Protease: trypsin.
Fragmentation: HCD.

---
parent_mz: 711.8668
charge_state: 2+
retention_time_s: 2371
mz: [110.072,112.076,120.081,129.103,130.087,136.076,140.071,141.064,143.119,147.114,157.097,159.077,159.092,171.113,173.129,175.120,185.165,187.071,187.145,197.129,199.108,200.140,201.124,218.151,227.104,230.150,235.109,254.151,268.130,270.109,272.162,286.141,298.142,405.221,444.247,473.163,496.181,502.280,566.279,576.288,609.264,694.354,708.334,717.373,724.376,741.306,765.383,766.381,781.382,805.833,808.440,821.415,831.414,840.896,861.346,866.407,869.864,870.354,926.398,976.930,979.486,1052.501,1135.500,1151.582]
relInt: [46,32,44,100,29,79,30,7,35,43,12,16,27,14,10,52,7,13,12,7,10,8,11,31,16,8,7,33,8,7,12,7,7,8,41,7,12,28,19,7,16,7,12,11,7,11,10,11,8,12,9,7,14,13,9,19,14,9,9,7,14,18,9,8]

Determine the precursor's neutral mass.
1421.719 Da, which is the difference m/z − 1.00728 multiplied by 2.

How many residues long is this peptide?
Length: 13 residues.

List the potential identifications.
1) ASLVDEHNIPEAK, probability 99%

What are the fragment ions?
110.072 Imm-H
129.103 y1-H2O
130.087 y1-NH3
141.064 b2-H2O
147.114 y1
159.077 b2
200.140 y2-H2O
201.124 y2-NH3
218.151 y2
254.151 b3-H2O
272.162 b3
298.142 internal-PEA
444.247 y4
496.181 internal-DEHN
576.288 y10++
808.440 y7
866.407 b8
979.486 b9
1052.501 y9
1151.582 y10